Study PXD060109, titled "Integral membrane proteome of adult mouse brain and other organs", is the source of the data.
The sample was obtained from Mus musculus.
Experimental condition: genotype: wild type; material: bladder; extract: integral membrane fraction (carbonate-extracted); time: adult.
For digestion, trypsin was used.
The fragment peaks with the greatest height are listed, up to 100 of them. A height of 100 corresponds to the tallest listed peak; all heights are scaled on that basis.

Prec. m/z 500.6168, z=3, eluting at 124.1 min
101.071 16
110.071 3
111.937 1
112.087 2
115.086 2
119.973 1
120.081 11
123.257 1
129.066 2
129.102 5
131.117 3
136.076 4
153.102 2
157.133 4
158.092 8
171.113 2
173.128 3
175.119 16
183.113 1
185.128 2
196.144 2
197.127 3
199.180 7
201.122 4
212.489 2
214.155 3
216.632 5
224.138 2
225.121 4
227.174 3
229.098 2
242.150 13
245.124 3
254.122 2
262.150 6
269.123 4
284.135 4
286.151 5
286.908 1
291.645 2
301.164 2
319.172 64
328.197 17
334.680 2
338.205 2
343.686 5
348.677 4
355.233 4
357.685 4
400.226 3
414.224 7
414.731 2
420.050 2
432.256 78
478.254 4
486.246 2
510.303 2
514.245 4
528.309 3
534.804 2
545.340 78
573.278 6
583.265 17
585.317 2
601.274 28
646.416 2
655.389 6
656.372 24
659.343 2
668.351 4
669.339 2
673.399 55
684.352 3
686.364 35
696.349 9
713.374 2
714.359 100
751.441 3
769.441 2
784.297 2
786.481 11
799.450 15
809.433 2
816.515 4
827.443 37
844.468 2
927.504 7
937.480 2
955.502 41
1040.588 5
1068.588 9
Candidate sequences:
1) ERPMSLLQLLGSR (near certain)
Modifications: none; Molecular formula: C64H114N20O19S; Monoisotopic mass: 1498.8290 Da; Intensity explained: 87%; Bonds covered: 10 of 12; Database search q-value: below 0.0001; Source protein: Solute carrier family 2, facilitated glucose transporter member 4 (Slc2a4, P14142); Residues: 270-282; Organism: Mus musculus; Neutral mass: 1498.829 Da
Matched peaks: b6 (714.36); y4 (432.26); y5 (545.34); y3 (319.17); y6 (673.40); b8 (955.50); b7 (827.44); a6 (686.36); b5 (601.27); y6-NH3 (656.37); b5-H2O (583.27); y6-H2O^2+ (328.20); y1 (175.12); imm. Q (101.07); a7 (799.45); internal-LQ (242.15); y7 (786.48); b6-H2O (696.35); b9 (1068.59); y1-NH3 (158.09); a8 (927.50); internal-LL-CO (199.18); b7^2+ (414.22); a5 (573.28); y2 (262.15); y6-H2O (655.39); a9 (1040.59); b2 (286.15); y4^2+ (216.63); b8^2+ (478.25); b2-NH3 (269.12); b6-H2O^2+ (348.68); b4 (514.25); internal-LLQ (355.23); b6^2+ (357.69); internal-SL (201.12); internal-LQ-CO (214.16); internal-SL-CO (173.13); internal-LL (227.17); y2-NH3 (245.12); y5-NH3 (528.31); internal-LG (171.11); imm. R-NH3 (112.09); y3-H2O (301.16); b7-H2O (809.43); a4 (486.25); internal-SL-H2O (183.11)